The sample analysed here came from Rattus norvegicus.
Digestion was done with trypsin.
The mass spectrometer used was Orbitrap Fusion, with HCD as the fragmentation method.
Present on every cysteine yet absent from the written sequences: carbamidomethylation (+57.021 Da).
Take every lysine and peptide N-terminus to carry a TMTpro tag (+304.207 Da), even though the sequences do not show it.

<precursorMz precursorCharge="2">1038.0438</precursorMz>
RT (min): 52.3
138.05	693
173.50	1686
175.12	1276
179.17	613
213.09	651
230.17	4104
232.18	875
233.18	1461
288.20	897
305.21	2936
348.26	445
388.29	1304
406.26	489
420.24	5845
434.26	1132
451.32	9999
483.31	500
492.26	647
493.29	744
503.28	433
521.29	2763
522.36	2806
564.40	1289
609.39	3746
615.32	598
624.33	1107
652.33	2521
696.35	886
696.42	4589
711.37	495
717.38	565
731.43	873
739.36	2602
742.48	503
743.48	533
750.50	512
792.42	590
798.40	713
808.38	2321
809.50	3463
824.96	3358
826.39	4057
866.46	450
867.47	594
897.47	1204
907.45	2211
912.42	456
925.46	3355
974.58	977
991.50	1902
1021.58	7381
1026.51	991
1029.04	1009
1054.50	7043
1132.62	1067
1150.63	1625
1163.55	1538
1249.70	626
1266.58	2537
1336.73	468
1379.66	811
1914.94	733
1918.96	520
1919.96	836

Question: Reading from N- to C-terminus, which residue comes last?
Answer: Residue: lysine (K).

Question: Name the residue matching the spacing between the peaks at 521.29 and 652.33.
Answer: A gap of 131.04 fits methionine (M), residue mass 131.04.

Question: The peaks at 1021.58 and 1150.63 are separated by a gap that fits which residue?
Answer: The spacing comes out at 129.05. That corresponds to glutamate (E), residue mass 129.04.

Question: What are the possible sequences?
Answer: DTMSSVEPDISSAK
Conf.: 0.99
Other contenders: none

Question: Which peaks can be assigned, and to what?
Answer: 451.32 [y_1] | 522.36 [y_2] | 609.39 [y_3] | 696.42 [y_4] | 809.50 [y_5] | 1021.58 [y_7] | 1150.63 [y_8] | 1249.70 [y_9] | 1336.73 [y_10] | 420.24 [b_1] | 521.29 [b_2] | 652.33 [b_3] | 739.36 [b_4] | 826.39 [b_5] | 925.46 [b_6] | 1054.50 [b_7] | 1266.58 [b_9] | 1379.66 [b_10] | 1132.62 [y_8-H2O] | 503.28 [b_2-H2O] | 808.38 [b_5-H2O] | 907.45 [b_6-H2O] | 493.29 [a_2] | 624.33 [a_3] | 711.37 [a_4] | 798.40 [a_5] | 897.47 [a_6] | 1026.51 [a_7] | 1029.04 [precursor-H2O²⁺] | 213.09 [internal-PD] | 305.21 [whole tag]

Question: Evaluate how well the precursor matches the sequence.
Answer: m/z (calc) = 1038.0447; error = -0.9 ppm.

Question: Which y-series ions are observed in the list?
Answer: y1, y2, y3, y4, y5, y7, y8, y9 and y10.